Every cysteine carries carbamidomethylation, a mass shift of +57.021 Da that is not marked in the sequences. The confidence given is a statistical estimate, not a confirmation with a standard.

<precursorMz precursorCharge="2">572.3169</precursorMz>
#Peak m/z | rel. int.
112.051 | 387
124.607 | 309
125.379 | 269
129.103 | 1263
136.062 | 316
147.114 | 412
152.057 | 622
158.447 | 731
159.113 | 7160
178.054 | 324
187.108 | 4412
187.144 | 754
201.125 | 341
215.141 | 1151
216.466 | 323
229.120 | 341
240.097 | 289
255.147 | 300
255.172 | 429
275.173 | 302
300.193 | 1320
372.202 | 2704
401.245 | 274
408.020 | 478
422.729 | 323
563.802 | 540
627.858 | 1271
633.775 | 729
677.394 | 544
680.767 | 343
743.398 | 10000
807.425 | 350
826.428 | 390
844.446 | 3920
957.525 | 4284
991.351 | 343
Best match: SVITPEIEQK
Probability correct: 99%
Elemental formula: C50H86N12O18 | Calculated mass: 1142.6183 Da | Mass error: +0.8 ppm | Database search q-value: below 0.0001 | From protein: 7alpha-hydroxysteroid dehydrogenase (hdhA, P0AET9) | Protein's organism: Escherichia coli | Measured neutral mass: 1142.619 Da
Identified fragments: y1+ at 147.114 | y2+ at 275.173 | y6+ at 743.398 | y6++ at 372.202 | y7+ at 844.446 | y7++ at 422.729 | y8+ at 957.525 | b2+ at 187.108 | b3+ at 300.193 | b4+ at 401.245 | y1-H2O+ at 129.103 | y7-H2O+ at 826.428 | a2+ at 159.113 | precursor-NH3++ at 563.802 | internal IT-CO at 187.144 | internal IT at 215.141

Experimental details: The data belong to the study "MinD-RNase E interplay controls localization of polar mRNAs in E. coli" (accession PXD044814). The specimen is from Escherichia coli. The peptides result from digestion with trypsin. The peptides were measured on Q Exactive Plus. The software merged each recognised isotope cluster into one peak at charge 1.